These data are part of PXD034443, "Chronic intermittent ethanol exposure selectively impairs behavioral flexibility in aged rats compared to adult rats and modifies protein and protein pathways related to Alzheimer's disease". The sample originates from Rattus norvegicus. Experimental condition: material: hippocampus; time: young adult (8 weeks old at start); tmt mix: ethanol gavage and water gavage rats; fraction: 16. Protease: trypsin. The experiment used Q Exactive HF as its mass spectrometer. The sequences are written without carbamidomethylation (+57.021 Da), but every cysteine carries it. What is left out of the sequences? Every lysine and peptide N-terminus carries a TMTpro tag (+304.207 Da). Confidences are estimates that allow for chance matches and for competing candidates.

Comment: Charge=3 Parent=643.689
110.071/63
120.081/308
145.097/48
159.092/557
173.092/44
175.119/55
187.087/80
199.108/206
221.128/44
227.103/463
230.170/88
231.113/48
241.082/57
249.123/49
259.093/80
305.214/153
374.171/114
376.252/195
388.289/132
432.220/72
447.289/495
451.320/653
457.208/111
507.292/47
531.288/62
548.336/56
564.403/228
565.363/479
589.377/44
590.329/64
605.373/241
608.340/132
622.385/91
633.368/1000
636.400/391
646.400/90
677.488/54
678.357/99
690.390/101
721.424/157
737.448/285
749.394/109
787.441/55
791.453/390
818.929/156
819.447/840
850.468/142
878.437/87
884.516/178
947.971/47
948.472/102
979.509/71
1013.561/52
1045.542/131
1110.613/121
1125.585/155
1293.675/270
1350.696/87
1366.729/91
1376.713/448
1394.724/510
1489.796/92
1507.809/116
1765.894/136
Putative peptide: AAWWPEFTANK
Confidence: very strong, 99%
Mods: only the fixed ones | Elemental formula: C80[13C]14H135N17[15N]4O22 | Calculated monoisotopic mass: 1928.0442 Da | Matched intensity: 62% | Bond coverage: 10 of 10 | Taxon: Rattus norvegicus
Annotated peaks:
| m/z | ion |
|---|---|
| 451.32 | y1+ |
| 565.36 | y2+ |
| 636.40 | y3+ |
| 737.45 | y4+ |
| 884.52 | y5+ |
| 1013.56 | y6+ |
| 1110.61 | y7+ |
| 376.25 | b1+ |
| 447.29 | b2+ |
| 633.37 | b3+ |
| 819.45 | b4+ |
| 1045.54 | b6+ |
| 548.34 | y2-NH3+ |
| 605.37 | a3+ |
| 791.45 | a4+ |
| 145.10 | internal-TA-CO |
| 173.09 | internal-TA |
| 199.11 | internal-PE-CO |
| 221.13 | internal-FT-CO |
| 227.10 | internal-PE |
| 231.11 | internal-FT-H2O |
| 249.12 | internal-FT |
| 374.17 | internal-PEF |
| 120.08 | immonium F |
| 159.09 | immonium W |
| 305.21 | intact tag |
Likely co-fragmented peptide: AMTLEEAEAFVGAER/3 at m/z 643.33, with y1+ 175.12, y4+ 432.22, b2+ 507.29, y5+ 531.29, b3+ 608.34, y6+ 678.36, b4+ 721.42, y7+ 749.39, b5+ 850.47, y8+ 878.44, b6+ 979.51